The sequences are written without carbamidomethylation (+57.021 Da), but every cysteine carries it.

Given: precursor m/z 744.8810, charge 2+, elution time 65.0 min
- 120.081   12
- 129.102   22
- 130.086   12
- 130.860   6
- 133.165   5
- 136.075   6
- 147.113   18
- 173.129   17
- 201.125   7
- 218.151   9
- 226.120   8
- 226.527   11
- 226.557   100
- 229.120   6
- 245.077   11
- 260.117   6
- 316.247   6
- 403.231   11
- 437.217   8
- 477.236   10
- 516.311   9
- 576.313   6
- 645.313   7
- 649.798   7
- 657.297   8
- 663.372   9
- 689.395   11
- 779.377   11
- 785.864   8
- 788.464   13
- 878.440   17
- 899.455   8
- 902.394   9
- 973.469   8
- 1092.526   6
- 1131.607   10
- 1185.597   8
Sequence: EDIDEVVLVGGSTR, 90%
Monoisotopic mass: 1487.7468 Da; Mass error: +0.5 ppm; Intensity explained: 14%; Observed mass: 1487.747 Da; Order taken from the database: E1-D2, D4-V6, G10-R14
Ions assigned:
477.24 → y5
576.31 → y6
689.40 → y7
788.46 → y8
1131.61 → y11
245.08 → b2

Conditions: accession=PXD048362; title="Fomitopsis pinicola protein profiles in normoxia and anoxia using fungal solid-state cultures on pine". Species of origin: Fomitopsis pinicola. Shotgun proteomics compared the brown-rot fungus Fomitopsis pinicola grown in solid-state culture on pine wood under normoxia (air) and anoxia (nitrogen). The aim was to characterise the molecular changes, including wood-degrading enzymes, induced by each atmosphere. Digestion: trypsin. Source instrument: Orbitrap Exploris 480.